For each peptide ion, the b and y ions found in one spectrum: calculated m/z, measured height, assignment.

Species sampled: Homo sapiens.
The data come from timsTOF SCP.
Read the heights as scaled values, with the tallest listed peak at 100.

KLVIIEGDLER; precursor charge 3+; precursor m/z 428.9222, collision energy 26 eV
<pre>
341.255|50.0 b3
417.246|32.8 y3
454.339|56.3 b4
532.273|100.0 y4
567.423|44.8 b5
589.294|37.4 y5
718.337|20.7 y6
</pre>

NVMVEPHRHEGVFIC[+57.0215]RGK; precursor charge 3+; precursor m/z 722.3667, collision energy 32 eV
<pre>
345.159|84.8 b3
444.228|47.7 b4
520.266|43.0 y4
670.323|13.2 b6
861.436|39.1 y14++
903.432|100.0 b15++
910.970|60.3 y15++
976.491|41.1 y16++
</pre>

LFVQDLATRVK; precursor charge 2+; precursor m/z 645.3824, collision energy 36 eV
<pre>
261.160|100.0 b2
503.330|72.5 y4
574.367|24.2 y5
603.314|78.3 b5
687.451|17.5 y6
802.478|83.3 y7
930.537|95.8 y8
1029.605|33.3 y9
1143.652|17.5 b10
1176.674|8.3 y10
</pre>

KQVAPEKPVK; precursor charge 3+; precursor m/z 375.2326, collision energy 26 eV
<pre>
257.161|9.4 b2
349.216|54.2 y6++
356.229|46.9 b3
427.266|100.0 b4
471.329|87.5 y4
489.293|96.9 b9++
653.362|21.9 b6
697.424|85.4 y6
</pre>

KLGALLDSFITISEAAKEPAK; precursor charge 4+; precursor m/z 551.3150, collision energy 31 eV
<pre>
315.203|45.2 y3
357.711|100.0 y7++
370.245|53.2 b4
444.245|48.9 y4
465.748|64.4 y9++
483.329|60.1 b5
522.290|60.1 y10++
572.340|59.0 y5
572.814|41.5 y11++
580.340|56.9 b11++
596.413|48.4 b6
629.356|53.2 y12++
643.377|35.6 y6
702.890|14.4 y13++
711.440|31.4 b7
714.414|25.5 y7
746.406|51.6 y14++
780.438|24.5 b15++
798.472|43.1 b8
843.457|28.7 y8
930.489|41.0 y9
944.525|48.4 b18++
945.540|31.4 b9
1043.573|4.8 y10
1144.621|24.5 y11
1359.788|4.8 b13
</pre>

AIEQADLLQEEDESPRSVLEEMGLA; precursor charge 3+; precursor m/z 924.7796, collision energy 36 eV
<pre>
314.171|59.8 b3
391.201|78.6 y4
442.230|64.1 b4
513.267|63.2 b5
520.244|47.0 y5
601.316|85.4 y11++
628.294|81.2 b6
649.286|46.1 y6
741.378|58.1 b7
831.388|68.4 y15++
854.462|61.5 b8
895.909|76.1 y16++
912.934|73.5 b16++
956.450|82.0 b17++
959.939|91.5 y17++
982.520|45.3 b9
1005.984|76.1 b18++
1111.563|61.5 b10
1127.048|100.0 b20++
1191.569|72.7 b21++
1201.625|50.4 y11
1257.089|78.6 b22++
1285.600|18.8 b23++
</pre>